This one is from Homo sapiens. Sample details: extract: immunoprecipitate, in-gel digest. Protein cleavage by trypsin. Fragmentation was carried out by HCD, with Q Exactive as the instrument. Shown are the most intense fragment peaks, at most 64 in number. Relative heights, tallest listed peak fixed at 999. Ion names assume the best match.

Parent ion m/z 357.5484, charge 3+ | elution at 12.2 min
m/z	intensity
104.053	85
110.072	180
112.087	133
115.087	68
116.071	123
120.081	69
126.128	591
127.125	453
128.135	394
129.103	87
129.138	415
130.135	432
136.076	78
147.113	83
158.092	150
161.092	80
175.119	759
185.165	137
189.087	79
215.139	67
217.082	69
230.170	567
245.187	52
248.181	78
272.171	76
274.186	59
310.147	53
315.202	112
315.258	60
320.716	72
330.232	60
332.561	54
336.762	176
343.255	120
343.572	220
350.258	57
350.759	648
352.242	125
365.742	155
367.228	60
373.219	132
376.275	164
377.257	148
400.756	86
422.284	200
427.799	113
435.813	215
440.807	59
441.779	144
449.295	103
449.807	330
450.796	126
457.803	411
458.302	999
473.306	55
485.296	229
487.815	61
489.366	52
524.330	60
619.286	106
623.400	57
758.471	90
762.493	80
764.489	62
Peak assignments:
y1	175.119
y2	272.171
y5 2+	320.716
y6 2+	377.257
y7 2+	441.779
y8 2+	485.296
b2	189.087
y1-NH3	158.092
y4-NH3	524.330
y5-NH3	623.400
a2	161.092
imm R-NH3	112.087
Possible identities:
1. TSEIVLRPR (0.99)
Modifications: none | Elemental formula: C46H83N15O14 | Monoisotopic mass: 1069.6244 Da | Bonds covered: 6 of 8 | Measured neutral mass: 1069.623 Da | Residues the ladder does not order: V5-R7